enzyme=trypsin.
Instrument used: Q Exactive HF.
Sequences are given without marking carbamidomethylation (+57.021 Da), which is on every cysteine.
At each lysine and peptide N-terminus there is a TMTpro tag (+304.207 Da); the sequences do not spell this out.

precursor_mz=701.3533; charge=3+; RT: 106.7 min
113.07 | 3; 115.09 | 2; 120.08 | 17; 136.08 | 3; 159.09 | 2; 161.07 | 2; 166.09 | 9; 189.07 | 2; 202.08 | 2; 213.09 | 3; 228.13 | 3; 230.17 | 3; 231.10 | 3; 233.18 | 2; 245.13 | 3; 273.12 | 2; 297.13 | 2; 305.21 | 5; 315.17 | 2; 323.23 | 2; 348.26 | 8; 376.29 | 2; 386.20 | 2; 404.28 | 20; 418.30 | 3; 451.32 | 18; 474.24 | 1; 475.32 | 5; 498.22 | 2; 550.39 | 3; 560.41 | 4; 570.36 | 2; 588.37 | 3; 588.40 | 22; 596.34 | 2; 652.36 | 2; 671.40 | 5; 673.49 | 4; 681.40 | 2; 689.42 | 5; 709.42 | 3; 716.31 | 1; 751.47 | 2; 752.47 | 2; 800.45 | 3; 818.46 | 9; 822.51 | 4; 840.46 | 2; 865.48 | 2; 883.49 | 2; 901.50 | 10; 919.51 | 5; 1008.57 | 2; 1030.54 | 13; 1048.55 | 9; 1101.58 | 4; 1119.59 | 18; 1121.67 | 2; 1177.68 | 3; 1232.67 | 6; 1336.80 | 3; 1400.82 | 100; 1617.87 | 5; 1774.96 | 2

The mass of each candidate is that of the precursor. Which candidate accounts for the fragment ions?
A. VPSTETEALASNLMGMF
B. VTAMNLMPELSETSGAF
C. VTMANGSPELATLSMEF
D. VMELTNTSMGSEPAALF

Candidate A: VPSTETEALASNLMGMF. Matches (b and y ions) = 11 for A, 2 for B, 2 for C and 2 for D.

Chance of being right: 99%
Peak identities: 166.09: y1, 297.13: y2, 404.28: b1, 588.37: b3, 689.42: b4, 818.46: b5, 919.51: b6, 1048.55: b7, 1119.59: b8, 1232.67: b9, 1617.87: b13, 570.36: b3-H2O, 671.40: b4-H2O, 800.45: b5-H2O, 901.50: b6-H2O, 1030.54: b7-H2O, 1101.58: b8-H2O, 376.29: a1, 273.12: int ASN, 315.17: int SNL, 386.20: int LASN, 120.08: Imm-F, 305.21: whole tag